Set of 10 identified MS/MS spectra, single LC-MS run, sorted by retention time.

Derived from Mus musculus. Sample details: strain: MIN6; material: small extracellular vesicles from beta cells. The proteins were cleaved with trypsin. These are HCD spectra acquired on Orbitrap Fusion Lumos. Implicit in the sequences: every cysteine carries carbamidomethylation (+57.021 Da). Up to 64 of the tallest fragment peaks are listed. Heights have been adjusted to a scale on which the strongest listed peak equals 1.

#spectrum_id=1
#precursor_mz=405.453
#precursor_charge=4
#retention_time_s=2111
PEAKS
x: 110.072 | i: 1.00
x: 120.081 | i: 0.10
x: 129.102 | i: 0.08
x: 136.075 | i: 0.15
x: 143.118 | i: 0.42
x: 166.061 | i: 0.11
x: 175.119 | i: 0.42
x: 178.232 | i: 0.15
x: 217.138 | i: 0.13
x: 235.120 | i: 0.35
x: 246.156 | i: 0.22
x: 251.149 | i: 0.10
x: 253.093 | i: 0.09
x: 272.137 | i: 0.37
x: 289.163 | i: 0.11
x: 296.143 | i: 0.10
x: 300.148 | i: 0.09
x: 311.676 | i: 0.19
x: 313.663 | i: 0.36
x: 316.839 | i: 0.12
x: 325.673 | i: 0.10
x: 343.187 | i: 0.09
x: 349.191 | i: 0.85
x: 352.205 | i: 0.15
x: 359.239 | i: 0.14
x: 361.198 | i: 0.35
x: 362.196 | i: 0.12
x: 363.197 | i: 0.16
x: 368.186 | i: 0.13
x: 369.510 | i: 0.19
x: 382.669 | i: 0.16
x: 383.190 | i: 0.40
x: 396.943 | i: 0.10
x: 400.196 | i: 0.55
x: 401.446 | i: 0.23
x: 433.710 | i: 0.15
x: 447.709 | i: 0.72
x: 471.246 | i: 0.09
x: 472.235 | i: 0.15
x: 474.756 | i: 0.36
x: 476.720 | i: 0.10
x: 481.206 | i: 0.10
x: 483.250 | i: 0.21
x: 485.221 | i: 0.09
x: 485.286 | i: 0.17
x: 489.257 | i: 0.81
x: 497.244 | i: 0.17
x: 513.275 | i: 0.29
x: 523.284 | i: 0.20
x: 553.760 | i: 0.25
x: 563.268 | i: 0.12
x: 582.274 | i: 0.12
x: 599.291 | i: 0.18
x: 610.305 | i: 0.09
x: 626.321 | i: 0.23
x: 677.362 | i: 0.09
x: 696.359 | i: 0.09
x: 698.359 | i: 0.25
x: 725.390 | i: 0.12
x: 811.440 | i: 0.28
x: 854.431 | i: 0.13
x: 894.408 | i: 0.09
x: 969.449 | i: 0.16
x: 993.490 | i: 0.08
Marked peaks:
  110.072 immonium H
  175.119 y1
  251.149 internal LH
  253.093 internal HD
  272.137 b2
  313.663 y4++
  325.673 b5++
  343.187 y2-H2O
  361.198 y2
  363.197 y5++
  369.510 y8+++
  383.190 b6++
  400.196 b3
  447.709 b7++
  471.246 y3-H2O
  472.235 y3-NH3
  476.720 y7-NH3++
  481.206 internal HDEV
  485.286 a4
  489.257 y3
  497.244 b8++
  513.275 b4
  553.760 y8++
  610.305 y9++
  626.321 y4
  725.390 y5
  854.431 y6
  894.408 b7
  969.449 y7
  993.490 b8
Ranked matches:
1. RN[Deamidated]QLHDEVHQWR, probable
Share of listed intensity explained: 56%
Measured neutral mass: 1617.783 Da

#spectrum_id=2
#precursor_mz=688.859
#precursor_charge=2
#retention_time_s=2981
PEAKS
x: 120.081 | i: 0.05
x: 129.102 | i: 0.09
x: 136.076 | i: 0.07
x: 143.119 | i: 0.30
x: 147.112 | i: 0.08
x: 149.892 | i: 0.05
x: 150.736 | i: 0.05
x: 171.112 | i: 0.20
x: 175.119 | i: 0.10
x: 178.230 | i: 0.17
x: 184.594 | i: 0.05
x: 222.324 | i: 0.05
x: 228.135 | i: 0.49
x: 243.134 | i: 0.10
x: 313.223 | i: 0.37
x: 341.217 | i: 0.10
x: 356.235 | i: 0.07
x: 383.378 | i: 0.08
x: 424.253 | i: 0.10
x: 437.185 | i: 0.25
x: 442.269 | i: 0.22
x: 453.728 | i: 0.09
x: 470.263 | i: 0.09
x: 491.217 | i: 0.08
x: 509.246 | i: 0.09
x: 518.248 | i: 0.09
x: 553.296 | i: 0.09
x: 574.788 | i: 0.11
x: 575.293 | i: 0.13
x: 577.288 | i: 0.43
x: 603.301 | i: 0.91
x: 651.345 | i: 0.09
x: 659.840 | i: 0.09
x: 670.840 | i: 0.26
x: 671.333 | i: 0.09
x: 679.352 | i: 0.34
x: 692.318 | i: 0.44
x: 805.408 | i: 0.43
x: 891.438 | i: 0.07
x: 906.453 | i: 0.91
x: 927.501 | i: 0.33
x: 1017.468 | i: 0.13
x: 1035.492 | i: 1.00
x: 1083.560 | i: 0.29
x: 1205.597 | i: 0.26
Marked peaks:
  129.102 y1-H2O
  143.119 a2
  147.112 y1
  171.112 b2
  228.135 b3
  243.134 internal LE
  313.223 a4
  341.217 b4
  442.269 a5
  453.728 y7++
  470.263 b5
  509.246 y8-H2O++
  518.248 y8++
  553.296 b6-H2O
  574.788 y9++
  575.293 y9++ isotope
  577.288 y4
  603.301 y10++
  659.840 y11++
  679.352 prec-H2O++
  692.318 y5
  805.408 y6
  906.453 y7
  1017.468 y8-H2O
  1035.492 y8
  1205.597 y10
Ranked matches:
1. GLGLETLDNCRK as its M+1 isotope, confident
Share of listed intensity explained: 77%
Measured neutral mass: 1375.703 Da (M+1 peak)

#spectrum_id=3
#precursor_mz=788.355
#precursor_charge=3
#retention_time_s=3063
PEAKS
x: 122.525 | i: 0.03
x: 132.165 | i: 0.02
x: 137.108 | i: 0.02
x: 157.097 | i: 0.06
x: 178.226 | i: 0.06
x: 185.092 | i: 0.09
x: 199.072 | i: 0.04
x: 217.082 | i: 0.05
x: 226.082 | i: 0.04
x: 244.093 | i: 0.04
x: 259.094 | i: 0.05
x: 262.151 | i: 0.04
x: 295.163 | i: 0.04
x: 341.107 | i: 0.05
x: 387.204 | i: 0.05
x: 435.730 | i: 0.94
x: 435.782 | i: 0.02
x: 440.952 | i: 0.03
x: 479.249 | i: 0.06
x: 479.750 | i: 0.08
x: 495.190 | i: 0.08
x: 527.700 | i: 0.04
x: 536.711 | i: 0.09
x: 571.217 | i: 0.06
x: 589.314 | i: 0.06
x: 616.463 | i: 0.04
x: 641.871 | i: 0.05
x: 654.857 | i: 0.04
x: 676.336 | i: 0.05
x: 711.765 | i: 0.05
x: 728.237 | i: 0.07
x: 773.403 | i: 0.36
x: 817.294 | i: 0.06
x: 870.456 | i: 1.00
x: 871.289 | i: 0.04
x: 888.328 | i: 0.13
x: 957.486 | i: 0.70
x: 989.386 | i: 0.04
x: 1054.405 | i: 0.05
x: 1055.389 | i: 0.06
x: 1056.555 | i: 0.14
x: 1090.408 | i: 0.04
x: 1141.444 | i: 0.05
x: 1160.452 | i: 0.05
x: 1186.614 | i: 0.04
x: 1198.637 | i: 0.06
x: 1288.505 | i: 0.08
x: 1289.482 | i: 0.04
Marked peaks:
  157.097 internal SP-CO
  185.092 internal SP
  199.072 internal SE-H2O
  217.082 internal SE
  226.082 b2-H2O
  244.093 b2
  259.094 internal EE
  262.151 y2
  295.163 y5++
  341.107 b3-H2O
  387.204 y7++
  435.730 y8++
  479.249 y9++
  479.750 y9++ isotope
  589.314 y5
  676.336 y6
  728.237 b6-H2O
  773.403 y7
  817.294 b7
  870.456 y8
  871.289 b8-NH3
  888.328 b8
  957.486 y9
  989.386 b9
  1056.555 y10
  1090.408 b10
  1288.505 b12-H2O
  1289.482 b12-NH3
Ranked matches:
1. ENDEEEAATTSEVSPPSPMVSR as its M+1 isotope, confident
Share of listed intensity explained: 82%
Measured neutral mass: 2362.043 Da (M+1 peak)

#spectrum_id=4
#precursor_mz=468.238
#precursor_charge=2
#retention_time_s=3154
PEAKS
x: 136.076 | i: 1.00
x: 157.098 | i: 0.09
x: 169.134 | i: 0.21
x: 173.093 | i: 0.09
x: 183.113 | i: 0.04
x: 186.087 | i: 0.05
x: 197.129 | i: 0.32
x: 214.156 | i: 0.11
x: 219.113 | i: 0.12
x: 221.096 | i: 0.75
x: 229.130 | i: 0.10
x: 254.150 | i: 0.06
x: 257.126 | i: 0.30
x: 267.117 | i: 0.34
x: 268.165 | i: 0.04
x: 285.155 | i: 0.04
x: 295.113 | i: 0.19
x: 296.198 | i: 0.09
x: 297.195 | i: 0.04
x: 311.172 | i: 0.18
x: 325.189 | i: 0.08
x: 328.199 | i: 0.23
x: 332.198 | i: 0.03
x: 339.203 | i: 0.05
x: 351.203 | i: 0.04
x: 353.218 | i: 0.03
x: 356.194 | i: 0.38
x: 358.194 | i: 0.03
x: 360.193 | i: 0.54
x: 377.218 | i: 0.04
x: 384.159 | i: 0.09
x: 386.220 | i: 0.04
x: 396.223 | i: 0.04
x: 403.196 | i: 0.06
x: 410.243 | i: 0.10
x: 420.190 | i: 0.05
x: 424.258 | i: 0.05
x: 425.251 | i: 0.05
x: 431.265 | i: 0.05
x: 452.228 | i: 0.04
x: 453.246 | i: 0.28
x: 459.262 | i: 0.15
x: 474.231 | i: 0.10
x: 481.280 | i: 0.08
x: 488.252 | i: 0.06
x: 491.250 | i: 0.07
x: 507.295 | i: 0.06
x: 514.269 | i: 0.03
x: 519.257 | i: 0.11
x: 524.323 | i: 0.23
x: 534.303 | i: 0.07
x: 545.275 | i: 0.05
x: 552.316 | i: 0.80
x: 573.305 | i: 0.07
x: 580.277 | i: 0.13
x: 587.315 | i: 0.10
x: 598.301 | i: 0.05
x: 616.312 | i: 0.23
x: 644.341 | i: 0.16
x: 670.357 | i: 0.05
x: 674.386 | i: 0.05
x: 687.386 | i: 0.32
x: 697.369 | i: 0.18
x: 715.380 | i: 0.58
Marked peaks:
  136.076 immonium Y
  157.098 b2
  169.134 internal PV-CO
  186.087 internal GAG
  197.129 internal PV
  221.096 y2
  257.126 internal GAGA
  267.117 internal YM-CO
  268.165 internal APV
  285.155 b4
  295.113 internal YM
  325.189 internal GAPV
  328.199 a5
  356.194 b5
  360.193 internal PVY
  384.159 y3
  425.251 a6
  453.246 b6
  524.323 a7
  534.303 b7-H2O
  552.316 b7
  580.277 y5
  687.386 a8
  697.369 b8-H2O
  715.380 b8
Ranked matches:
1. VGAGAPVYMA, confident
Share of listed intensity explained: 71%
Measured neutral mass: 934.461 Da

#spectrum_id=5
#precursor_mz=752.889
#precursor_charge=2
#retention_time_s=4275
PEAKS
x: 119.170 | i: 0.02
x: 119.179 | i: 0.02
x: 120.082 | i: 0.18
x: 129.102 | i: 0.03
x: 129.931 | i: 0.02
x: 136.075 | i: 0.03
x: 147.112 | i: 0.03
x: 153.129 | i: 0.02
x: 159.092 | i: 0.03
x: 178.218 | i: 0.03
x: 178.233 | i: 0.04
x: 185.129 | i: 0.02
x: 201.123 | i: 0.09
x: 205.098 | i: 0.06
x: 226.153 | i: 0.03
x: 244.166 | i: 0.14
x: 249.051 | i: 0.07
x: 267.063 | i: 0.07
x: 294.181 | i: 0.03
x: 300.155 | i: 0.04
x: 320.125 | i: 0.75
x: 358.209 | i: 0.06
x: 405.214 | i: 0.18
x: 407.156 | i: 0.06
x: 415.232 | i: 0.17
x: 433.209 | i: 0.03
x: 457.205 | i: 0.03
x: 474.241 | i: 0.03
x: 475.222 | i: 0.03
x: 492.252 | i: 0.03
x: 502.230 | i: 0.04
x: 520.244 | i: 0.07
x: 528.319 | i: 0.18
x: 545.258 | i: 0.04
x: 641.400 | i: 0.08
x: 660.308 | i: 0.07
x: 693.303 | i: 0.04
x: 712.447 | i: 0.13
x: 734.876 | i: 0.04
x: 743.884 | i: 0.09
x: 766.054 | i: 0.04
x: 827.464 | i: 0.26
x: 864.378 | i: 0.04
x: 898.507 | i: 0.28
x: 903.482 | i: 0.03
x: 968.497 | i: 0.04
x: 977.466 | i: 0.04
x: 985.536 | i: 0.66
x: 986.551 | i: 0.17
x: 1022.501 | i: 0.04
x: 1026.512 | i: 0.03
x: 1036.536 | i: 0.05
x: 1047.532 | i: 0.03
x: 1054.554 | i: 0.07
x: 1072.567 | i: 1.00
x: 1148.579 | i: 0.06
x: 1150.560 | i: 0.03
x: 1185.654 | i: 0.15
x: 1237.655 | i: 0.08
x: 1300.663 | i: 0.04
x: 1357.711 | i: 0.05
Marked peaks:
  120.082 immonium F
  129.102 y1-H2O
  147.112 y1
  185.129 internal AI
  201.123 internal LS
  205.098 b2
  244.166 y2
  300.155 internal DAI
  320.125 b3
  358.209 y3
  405.214 a4
  415.232 y4
  433.209 b4
  502.230 b5-H2O
  520.244 b5
  528.319 y5
  641.400 y6
  660.308 b7-H2O
  712.447 y7
  743.884 prec-H2O++
  827.464 y8
  864.378 b9
  898.507 y9
  968.497 y10-NH3
  977.466 b10
  985.536 y10
  1054.554 y11-H2O
  1072.567 y11
  1185.654 y12
  1300.663 y13
  1357.711 y14
Ranked matches:
1. FGDLSSADAILGNPK, confident
Share of listed intensity explained: 80%
Measured neutral mass: 1503.763 Da

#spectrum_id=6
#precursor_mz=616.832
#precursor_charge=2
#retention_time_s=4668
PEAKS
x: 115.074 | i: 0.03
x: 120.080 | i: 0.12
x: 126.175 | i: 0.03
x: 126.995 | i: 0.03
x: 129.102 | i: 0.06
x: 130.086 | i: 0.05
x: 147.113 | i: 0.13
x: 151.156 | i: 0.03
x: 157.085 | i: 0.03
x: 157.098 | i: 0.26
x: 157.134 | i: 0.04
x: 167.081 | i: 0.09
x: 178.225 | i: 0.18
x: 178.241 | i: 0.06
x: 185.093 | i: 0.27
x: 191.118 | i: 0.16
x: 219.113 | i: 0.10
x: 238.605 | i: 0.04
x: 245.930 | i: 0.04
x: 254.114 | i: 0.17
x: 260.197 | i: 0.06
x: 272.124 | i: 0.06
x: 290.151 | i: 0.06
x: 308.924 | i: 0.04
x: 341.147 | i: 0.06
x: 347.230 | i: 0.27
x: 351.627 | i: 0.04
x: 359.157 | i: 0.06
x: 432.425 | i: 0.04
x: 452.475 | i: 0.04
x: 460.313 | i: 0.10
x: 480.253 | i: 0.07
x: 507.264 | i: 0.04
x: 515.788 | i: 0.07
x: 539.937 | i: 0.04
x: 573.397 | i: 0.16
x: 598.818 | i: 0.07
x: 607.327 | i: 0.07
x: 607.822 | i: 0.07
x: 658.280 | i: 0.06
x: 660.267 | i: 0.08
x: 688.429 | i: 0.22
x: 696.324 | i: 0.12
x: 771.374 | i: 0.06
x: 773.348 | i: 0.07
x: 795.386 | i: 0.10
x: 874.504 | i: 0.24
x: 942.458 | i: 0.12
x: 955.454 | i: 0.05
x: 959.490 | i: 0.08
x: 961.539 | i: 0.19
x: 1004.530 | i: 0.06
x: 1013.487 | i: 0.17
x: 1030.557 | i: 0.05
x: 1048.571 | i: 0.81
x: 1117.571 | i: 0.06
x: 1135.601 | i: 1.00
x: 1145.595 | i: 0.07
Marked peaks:
  129.102 y1-H2O
  130.086 y1-NH3
  147.113 y1
  157.098 a2
  167.081 b2-H2O
  185.093 b2
  254.114 b3-H2O
  260.197 y2
  272.124 b3
  341.147 b4-H2O
  347.230 y3
  359.157 b4
  460.313 y4
  515.788 y9-H2O++
  573.397 y5
  607.822 prec-H2O++
  660.267 b6
  688.429 y6
  773.348 b7
  874.504 y7
  955.454 b9-H2O
  961.539 y8
  1030.557 y9-H2O
  1048.571 y9
  1135.601 y10
Ranked matches:
1. PSSSWDLISLK, confident
Share of listed intensity explained: 67%
Measured neutral mass: 1231.649 Da

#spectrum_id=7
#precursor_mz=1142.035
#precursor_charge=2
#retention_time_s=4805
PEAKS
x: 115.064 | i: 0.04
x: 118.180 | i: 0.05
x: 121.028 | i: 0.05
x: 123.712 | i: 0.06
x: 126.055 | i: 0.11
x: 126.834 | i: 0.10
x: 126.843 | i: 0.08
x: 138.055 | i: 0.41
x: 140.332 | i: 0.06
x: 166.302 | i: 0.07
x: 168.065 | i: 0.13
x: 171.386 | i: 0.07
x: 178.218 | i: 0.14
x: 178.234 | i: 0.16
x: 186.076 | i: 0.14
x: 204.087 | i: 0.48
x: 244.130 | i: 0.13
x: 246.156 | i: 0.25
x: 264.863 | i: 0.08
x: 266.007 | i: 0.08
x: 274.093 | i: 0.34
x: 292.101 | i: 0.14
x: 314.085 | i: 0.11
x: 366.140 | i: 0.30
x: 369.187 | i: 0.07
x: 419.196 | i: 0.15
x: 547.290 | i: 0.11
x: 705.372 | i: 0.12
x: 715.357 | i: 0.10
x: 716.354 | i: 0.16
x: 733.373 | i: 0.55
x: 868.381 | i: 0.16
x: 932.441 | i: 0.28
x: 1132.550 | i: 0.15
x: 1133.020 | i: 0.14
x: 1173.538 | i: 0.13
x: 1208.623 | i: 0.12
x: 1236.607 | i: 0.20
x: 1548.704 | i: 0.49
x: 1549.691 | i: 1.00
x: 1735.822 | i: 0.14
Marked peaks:
  246.156 y2
  419.196 b4
  547.290 b5
  705.372 a6
  715.357 b6-H2O
  716.354 b6-NH3
  733.373 b6
  1173.538 y10
  1548.704 y13
Ranked matches:
1. VGFDKWPFMTTHTWGEDAR as its M+2 isotope, probable
Share of listed intensity explained: 27%
Measured neutral mass: 2282.055 Da (M+2 peak)

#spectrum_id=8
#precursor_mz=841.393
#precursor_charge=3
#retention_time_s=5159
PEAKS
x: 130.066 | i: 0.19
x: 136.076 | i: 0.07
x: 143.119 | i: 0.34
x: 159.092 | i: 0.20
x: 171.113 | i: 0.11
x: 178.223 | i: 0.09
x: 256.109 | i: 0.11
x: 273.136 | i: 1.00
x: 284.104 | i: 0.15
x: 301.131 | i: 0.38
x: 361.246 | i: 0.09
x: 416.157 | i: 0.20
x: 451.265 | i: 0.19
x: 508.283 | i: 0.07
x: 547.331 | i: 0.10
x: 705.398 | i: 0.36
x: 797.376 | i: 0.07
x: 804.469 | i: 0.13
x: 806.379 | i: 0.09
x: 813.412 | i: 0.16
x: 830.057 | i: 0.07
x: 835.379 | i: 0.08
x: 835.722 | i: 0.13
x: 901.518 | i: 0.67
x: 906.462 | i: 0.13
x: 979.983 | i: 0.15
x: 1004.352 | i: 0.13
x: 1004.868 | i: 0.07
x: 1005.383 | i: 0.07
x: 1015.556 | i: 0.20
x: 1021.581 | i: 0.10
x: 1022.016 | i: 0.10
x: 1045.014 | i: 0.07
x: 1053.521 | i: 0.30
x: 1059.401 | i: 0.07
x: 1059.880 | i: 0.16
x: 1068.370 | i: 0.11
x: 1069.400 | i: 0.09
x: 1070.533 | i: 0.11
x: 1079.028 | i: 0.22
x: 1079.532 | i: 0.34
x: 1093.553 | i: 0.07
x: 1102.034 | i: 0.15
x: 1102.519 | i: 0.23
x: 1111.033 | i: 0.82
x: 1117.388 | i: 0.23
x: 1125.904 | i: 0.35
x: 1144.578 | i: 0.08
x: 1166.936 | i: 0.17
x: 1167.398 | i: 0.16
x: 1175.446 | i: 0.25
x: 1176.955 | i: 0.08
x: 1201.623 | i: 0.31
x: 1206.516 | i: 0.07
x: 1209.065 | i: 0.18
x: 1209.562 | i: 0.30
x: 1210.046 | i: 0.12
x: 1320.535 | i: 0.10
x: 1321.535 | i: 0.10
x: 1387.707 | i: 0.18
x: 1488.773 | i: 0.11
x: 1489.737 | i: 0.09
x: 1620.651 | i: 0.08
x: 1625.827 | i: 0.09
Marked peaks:
  159.092 immonium W
  273.136 a2
  284.104 b2-NH3
  301.131 b2
  361.246 y3
  416.157 b3
  451.265 y8++
  508.283 y9++
  547.331 y4
  705.398 y6
  804.469 y7
  813.412 y14++
  835.379 prec-NH3+++
  901.518 y8
  906.462 y16++
  979.983 y17++
  1015.556 y9
  1045.014 y18-NH3++
  1053.521 y18++
  1079.028 y19-CH4SO++
  1079.532 y19-CH4SO++ isotope
  1102.034 y19-H2O++
  1102.519 y19-NH3++
  1111.033 y19++
  1144.578 y10
  1201.623 y11
  1320.535 b10
  1321.535 b10 isotope
  1387.707 y12
  1488.773 y13
  1620.651 b13
  1625.827 y14
Ranked matches:
1. NWDFM[Oxidation]SVHTWGENPVGTWTLK as its M+1 isotope, confident
Share of listed intensity explained: 63%
Measured neutral mass: 2521.157 Da (M+1 peak)

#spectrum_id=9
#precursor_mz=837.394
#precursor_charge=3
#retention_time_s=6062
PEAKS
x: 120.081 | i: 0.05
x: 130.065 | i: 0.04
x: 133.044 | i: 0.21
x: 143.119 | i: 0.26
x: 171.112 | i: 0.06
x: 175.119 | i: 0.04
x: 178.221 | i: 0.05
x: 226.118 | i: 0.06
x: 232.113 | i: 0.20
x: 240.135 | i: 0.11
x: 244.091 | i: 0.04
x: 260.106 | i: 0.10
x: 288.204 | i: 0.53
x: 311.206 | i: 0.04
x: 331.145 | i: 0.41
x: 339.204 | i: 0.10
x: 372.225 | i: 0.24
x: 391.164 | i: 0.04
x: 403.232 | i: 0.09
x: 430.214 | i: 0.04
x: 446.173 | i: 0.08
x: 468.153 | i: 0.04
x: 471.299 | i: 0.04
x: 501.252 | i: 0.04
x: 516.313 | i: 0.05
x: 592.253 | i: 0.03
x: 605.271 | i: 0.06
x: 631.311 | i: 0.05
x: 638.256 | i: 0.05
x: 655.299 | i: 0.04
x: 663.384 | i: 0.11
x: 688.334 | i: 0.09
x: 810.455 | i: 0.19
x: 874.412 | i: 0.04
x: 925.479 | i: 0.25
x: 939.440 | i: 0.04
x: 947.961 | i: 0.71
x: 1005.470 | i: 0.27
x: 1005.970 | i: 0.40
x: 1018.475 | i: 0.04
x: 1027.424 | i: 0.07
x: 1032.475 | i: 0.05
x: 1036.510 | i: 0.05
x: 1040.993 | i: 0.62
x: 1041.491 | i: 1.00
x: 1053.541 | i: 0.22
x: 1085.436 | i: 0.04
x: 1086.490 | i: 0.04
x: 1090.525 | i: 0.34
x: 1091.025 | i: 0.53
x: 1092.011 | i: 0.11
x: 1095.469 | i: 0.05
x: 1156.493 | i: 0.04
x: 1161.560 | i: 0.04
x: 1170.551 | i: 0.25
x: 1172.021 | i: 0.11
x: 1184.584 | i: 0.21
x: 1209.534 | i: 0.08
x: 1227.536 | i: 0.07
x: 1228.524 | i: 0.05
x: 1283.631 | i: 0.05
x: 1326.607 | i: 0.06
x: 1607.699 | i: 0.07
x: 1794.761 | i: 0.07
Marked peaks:
  120.081 immonium F
  133.044 immonium C(cam)
  143.119 a2
  171.112 b2
  175.119 y1
  232.113 internal CV-CO
  244.091 internal QD
  260.106 internal CV
  288.204 y2
  331.145 b3
  391.164 internal QDF
  403.232 y3
  430.214 b4
  446.173 internal CVAD
  501.252 b5
  516.313 y4
  663.384 y5
  810.455 y6
  925.479 y7
  939.440 y15-NH3++
  947.961 y15++
  1005.470 y16++
  1005.970 y16++ isotope
  1027.424 b9
  1032.475 y17-NH3++
  1036.510 y8-NH3
  1040.993 y17++
  1041.491 y17++ isotope
  1053.541 y8
  1090.525 y18++
  1091.025 y18++ isotope
  1170.551 y19++
  1184.584 y9
  1209.534 b11-H2O
  1227.536 b11
  1326.607 b12
Ranked matches:
1. GICVADPYEVTVMQDFFIDLR, carrying a sodium ion in place of a proton (+21.982 Da) at an undetermined site, probable
Measured neutral mass: 2509.160 Da

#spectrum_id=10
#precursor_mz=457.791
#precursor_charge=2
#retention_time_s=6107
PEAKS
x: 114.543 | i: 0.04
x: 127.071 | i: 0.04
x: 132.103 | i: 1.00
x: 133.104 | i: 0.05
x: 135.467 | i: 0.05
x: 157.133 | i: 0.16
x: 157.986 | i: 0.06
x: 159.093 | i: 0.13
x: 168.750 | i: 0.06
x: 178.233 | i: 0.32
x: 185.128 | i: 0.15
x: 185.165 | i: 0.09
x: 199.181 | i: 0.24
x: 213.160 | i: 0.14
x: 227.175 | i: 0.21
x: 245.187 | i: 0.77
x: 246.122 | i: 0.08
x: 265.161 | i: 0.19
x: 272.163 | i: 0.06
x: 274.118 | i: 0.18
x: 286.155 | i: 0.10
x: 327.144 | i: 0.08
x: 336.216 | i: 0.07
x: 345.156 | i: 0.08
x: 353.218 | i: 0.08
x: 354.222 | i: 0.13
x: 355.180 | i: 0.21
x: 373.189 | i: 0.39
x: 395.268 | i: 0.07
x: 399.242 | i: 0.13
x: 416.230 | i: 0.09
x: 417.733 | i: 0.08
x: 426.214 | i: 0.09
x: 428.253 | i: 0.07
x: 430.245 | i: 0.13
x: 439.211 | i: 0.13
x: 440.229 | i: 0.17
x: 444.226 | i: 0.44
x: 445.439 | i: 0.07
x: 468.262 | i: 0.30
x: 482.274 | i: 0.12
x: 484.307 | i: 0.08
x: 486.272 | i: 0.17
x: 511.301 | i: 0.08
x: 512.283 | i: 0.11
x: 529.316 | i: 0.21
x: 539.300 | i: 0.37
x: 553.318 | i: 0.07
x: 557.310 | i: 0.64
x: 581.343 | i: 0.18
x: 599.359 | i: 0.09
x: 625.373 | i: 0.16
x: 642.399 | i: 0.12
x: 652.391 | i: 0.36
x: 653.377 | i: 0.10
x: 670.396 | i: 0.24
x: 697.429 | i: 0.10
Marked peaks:
  132.103 y1
  133.104 y1 isotope
  227.175 y2-H2O
  245.187 y2
  416.230 a4
  426.214 b4-H2O
  430.245 internal GKMI
  444.226 b4
  529.316 a5
  539.300 b5-H2O
  557.310 b5
  642.399 a6
  652.391 b6-H2O
  653.377 b6-NH3
  670.396 b6
Ranked matches:
1. [Delta:H(2)C(2)]-TGKMILLL, probable
Share of listed intensity explained: 48%
Measured neutral mass: 913.567 Da